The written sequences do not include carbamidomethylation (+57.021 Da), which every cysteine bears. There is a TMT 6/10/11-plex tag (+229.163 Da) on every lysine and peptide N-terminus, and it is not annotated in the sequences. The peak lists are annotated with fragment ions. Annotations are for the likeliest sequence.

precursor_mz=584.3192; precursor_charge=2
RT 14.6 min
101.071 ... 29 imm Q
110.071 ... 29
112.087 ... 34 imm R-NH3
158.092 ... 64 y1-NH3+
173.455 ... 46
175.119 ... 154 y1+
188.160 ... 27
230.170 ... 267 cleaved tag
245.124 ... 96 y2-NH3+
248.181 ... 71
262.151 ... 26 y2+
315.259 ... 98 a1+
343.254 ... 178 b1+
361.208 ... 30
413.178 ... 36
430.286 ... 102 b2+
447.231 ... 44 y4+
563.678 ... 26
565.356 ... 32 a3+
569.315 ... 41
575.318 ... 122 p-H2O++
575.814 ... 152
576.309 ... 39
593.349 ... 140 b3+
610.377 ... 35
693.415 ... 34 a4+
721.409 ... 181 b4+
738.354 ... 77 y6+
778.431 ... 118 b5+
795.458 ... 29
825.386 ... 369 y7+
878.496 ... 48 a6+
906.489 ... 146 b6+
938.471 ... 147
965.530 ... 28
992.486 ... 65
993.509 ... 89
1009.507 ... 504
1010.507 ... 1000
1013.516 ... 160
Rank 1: LSYQGQSR (confidence 0.99)
Modifications: only the fixed ones
Matched intensity: 48%
Bond coverage: 7 of 7
Protein: Specifically androgen-regulated gene protein (SARG, Q9BW04)
Organism: Homo sapiens
Measured neutral mass: 1166.624 Da
Residues the ladder does not order: none

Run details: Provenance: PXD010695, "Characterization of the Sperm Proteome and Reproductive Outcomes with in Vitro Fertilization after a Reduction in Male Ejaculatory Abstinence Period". Organism of origin: Homo sapiens. Sample details: material: sperm from semen; clinical group: normal. The digest was prepared with trypsin. The instrument in this experiment was Orbitrap Fusion; ions were fragmented by HCD.